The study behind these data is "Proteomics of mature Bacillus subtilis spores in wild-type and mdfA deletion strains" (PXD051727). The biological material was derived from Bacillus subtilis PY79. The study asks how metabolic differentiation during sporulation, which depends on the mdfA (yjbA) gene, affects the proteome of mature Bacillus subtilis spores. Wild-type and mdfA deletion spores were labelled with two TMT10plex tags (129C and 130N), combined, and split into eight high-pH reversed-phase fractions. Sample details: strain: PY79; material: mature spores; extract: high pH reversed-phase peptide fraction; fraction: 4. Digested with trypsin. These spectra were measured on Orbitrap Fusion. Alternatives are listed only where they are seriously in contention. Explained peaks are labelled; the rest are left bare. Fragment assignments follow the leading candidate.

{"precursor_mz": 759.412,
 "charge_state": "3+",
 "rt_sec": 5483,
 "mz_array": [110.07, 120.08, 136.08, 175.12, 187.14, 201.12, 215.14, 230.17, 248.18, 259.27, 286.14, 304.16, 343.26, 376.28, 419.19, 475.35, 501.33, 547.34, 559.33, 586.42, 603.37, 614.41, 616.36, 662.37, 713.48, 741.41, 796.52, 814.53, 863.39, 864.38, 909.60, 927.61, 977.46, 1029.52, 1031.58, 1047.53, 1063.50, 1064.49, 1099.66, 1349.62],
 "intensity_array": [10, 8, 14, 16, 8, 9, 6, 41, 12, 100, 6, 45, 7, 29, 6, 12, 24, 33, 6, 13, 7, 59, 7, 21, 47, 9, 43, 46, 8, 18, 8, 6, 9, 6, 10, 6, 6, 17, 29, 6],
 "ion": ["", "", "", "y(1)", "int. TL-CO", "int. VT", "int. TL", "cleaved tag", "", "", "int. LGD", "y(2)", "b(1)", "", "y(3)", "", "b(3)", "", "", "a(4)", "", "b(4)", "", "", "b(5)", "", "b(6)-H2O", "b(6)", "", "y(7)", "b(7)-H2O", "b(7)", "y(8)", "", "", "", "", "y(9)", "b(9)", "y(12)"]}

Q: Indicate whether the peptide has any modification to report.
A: Yes, it bears a TMT 6/10/11-plex tag on the N-terminus and deamidation on N17.

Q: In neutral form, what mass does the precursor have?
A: 2275.214 Da [(m/z − 1.00728) × 3].

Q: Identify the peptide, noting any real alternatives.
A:
  (+229.16)-LTGIVTLGDLSLSEQTN(+0.98)ER (99%)

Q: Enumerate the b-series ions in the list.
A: b1, b3, b4, b5, b6, b7 and b9.